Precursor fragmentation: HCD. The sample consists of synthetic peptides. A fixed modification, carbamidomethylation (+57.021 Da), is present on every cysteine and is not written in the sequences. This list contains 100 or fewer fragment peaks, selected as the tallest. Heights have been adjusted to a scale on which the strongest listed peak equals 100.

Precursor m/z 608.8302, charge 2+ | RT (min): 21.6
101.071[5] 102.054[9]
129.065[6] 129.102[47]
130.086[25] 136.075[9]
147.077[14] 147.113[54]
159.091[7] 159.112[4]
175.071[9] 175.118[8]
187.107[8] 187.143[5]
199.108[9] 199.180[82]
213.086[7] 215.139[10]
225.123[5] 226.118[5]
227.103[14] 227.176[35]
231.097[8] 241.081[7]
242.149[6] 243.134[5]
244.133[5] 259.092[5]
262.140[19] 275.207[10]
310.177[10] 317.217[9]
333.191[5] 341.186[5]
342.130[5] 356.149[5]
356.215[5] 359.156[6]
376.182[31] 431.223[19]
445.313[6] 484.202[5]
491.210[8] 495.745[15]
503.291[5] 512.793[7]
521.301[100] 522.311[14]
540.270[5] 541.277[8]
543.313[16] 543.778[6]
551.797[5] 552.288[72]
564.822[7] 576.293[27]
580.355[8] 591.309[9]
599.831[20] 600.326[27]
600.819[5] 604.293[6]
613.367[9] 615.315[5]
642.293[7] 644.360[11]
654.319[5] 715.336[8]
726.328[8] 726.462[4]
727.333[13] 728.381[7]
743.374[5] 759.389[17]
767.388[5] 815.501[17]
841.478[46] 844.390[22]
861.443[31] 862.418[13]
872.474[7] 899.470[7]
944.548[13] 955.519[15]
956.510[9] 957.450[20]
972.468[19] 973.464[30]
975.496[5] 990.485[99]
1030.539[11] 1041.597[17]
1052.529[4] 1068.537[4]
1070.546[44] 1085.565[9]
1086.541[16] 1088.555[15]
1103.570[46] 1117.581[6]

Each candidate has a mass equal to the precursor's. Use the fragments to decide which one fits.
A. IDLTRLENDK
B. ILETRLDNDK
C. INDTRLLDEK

B fits best. Looking at matched b and y ions, we get 8 for A, 17 for B and 4 for C.

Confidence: very high, 99%
Assigned peaks: [(102.054, "E immonium"), (129.102, "y1-H2O"), (130.086, "y1-NH3"), (147.113, "y1"), (199.180, "a2"), (213.086, "int ET-H2O"), (215.139, "int LE-CO"), (225.123, "int LE-H2O"), (227.176, "b2"), (231.097, "int ET"), (243.134, "int LE"), (262.140, "y2"), (356.215, "b3"), (359.156, "y3-NH3"), (376.182, "y3"), (431.223, "y7^2"), (491.210, "y4"), (495.745, "y8^2"), (543.778, "y9-NH3^2"), (552.288, "y9^2"), (599.831, "precursor-H2O^2"), (604.293, "y5"), (613.367, "b5"), (743.374, "y6-NH3"), (841.478, "b7"), (861.443, "y7"), (955.519, "b8"), (972.468, "y8-H2O"), (973.464, "y8-NH3"), (990.485, "y8"), (1052.529, "b9-H2O"), (1070.546, "b9"), (1085.565, "y9-H2O"), (1086.541, "y9-NH3"), (1103.570, "y9")]